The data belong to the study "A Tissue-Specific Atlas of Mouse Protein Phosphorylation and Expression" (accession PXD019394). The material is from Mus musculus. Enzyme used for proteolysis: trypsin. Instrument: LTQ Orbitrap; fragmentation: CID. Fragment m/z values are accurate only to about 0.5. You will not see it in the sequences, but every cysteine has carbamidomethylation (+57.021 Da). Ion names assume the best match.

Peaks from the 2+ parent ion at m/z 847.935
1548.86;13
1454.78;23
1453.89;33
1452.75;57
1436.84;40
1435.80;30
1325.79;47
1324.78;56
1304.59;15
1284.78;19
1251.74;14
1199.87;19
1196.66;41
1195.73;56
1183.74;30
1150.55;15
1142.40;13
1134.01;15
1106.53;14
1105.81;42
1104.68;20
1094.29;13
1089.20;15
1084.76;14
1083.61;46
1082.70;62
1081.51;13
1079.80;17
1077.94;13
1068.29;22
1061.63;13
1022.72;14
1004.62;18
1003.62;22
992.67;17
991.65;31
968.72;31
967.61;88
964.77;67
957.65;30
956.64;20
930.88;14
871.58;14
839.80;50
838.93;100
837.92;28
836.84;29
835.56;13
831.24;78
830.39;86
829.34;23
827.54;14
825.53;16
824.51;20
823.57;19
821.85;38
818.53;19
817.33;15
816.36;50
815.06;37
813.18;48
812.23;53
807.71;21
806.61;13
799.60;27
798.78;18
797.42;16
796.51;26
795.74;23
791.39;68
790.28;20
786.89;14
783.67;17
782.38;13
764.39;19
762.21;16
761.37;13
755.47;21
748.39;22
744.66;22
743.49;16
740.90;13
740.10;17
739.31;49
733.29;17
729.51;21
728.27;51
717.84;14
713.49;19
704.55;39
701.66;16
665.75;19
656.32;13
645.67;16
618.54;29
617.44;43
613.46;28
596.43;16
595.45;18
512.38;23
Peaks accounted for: 512.38 (y4), 739.31 (y6 +NI), 967.61 (y8 +IN(+0.98)), 1082.70 (y9 +D), 1195.73 (y10 +L), 1324.78 (y11 +E), 1452.75 (y12 +Q), 791.39 (y13++ +K), 613.46 (b5), 728.27 (b6 +D), 956.64 (b8 +IN(+0.98)), 1183.74 (b10 +NI), 1284.78 (b11 +T), 1548.86 (b13 +TY), 595.45 (b5-H2O), 823.57 (b7-H2O), 824.51 (b7-NH3), 838.93 (p-H2O++), 968.72 (y8 isotope), 1083.61 (y9 isotope), 1196.66 (y10 isotope), 1325.79 (y11 isotope), 1453.89 (y12 isotope)
Best candidate: NKQELDIN(+0.98)NITTYK, 0.95
PTMs: deamidation on N8; Formula: C73H119N19O27; Calculated mass: 1693.8523 Da; Share of listed intensity explained: 35%; Cleavages seen: 10 of 13; Organism: Mus musculus; Order taken from the database: I7-N8, N9-I10, T12-Y13